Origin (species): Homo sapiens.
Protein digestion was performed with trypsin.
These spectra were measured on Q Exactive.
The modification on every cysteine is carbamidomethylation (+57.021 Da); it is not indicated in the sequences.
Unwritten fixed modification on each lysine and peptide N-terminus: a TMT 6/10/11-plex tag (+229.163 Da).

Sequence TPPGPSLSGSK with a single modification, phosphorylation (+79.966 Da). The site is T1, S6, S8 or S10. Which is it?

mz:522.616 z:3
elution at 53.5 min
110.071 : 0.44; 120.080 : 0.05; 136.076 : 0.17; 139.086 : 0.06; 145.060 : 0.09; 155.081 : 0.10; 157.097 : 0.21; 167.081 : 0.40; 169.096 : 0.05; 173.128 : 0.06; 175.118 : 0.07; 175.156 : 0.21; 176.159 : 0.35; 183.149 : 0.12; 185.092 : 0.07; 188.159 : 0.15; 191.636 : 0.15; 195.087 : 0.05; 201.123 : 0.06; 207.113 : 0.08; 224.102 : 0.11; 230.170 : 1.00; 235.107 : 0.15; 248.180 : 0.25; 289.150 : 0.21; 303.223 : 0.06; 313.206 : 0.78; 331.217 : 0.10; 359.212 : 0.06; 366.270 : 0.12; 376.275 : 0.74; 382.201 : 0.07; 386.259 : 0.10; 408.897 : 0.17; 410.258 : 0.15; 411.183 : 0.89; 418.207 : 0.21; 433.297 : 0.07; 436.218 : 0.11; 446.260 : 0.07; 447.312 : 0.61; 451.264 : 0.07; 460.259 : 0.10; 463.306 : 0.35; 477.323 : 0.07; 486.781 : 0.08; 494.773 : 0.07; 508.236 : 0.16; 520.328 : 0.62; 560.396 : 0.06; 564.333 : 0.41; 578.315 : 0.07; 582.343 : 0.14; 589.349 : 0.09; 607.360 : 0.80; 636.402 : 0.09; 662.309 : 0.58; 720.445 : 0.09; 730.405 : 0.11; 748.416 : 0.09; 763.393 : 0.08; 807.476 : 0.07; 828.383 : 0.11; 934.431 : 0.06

b1 at 411.183, b2 at 508.236 and b4 at 662.309: consistent with T1, not with S6. The modification must be on T1, not on S8, to fit b1 at 411.183, y4 at 607.360 and b4 at 662.309. A modification at T1 accounts for b1 at 411.183, y3 at 520.328 and y4 at 607.360, whereas one at S10 does not. Position of the modification: T1. Written out: T[Phospho]PPGPSLSGSK.

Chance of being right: 0.99
Peak annotations:
376.275: y1
463.306: y2
520.328: y3
607.360: y4
720.445: y5
807.476: y6
411.183: b1
508.236: b2
662.309: b4
589.349: y4-H2O
410.258: b2-H3PO4
564.333: b4-H3PO4
748.416: b6-H3PO4
828.383: b6-H2O
436.218: int. PPGPS
230.170: intact tag